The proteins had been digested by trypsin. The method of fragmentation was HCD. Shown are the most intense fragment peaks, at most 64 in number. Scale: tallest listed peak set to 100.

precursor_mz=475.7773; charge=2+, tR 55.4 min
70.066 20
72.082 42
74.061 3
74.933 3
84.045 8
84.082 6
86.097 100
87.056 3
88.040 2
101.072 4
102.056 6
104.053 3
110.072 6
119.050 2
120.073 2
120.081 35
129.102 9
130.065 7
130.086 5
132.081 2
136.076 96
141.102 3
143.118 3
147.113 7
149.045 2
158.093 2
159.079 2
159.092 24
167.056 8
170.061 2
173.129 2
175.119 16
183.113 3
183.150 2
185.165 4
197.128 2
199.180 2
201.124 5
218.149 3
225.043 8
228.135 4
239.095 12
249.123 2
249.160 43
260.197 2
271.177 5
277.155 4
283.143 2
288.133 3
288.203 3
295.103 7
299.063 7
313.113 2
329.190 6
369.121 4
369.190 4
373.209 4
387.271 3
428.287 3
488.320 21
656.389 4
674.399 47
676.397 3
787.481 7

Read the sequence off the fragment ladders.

Precursor m/z 475.7773, charge 2+, neutral mass 949.540 Da.

y fragments, read from the C-terminus, starting with one water and one proton (19.018):
y1 175.119: +156.101 = R
y2 288.203: +113.084 = L/I
y3 387.271: +99.068 = V
y4 488.320: +101.049 = T
y5 674.399: +186.079 = W
y6 787.481: +113.082 = L/I
From the last y ion to the intact peptide (MH+): 163.07 = Y

The matching sequence is YLWTVLR, which has a calculated mass of 949.539 Da. The masses do not tell L from I, so that choice is not read from the ladders.

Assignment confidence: 0.99
Fragment ions:
y1+	175.119
y2+	288.203
y3+	387.271
y4+	488.320
y5+	674.399
y6+	787.481
b2+	277.155
y1-NH3+	158.093
y2-NH3+	271.177
y5-H2O+	656.389
y5-NH3++	329.190
a2+	249.160
TV-CO internal	173.129
TV-H2O internal	183.113
TV internal	201.124
WT internal	288.133
imm(V)	72.082
imm(T)	74.061
imm(L/I)	86.097
imm(Y)	136.076
imm(W)	159.092